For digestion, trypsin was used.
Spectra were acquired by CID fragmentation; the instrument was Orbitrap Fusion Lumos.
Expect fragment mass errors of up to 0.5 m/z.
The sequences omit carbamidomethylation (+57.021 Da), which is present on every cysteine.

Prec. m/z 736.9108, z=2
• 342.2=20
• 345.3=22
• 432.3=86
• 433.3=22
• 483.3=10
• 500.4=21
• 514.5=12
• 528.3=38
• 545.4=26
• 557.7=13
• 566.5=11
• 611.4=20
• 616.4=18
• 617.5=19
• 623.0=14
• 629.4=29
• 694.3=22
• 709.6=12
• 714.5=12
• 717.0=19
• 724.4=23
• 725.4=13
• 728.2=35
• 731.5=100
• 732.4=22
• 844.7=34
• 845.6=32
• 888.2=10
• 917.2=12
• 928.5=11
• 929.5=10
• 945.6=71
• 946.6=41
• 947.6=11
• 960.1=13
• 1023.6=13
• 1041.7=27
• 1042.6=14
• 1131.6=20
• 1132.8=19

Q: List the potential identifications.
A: LDLWTIDALSVAR (0.99)

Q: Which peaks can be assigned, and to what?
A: 342.2: b3+; 345.3: y3+; 432.3: y4+; 433.3: y4+ M+1; 500.4: a4+; 528.3: b4+; 545.4: y5+; 566.5: y10++; 611.4: b5-H2O+; 616.4: y6+; 623.0: y11++; 629.4: b5+; 714.5: y7-NH3+ or a6+; 724.4: b6-H2O+; 725.4: b6-H2O+ M+1; 728.2: precursor-H2O++; 731.5: y7+; 732.4: y7+ M+1; 844.7: y8+; 928.5: b8+; 945.6: y9+; 946.6: y9+ M+1; 1023.6: b9-H2O+; 1041.7: b9+; 1042.6: b9+ M+1; 1131.6: y10+

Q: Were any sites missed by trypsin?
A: Missed sites: 0.

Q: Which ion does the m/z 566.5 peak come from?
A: m/z 566.5: y10++, the last 10 residues (WTIDALSVAR), charge 2+.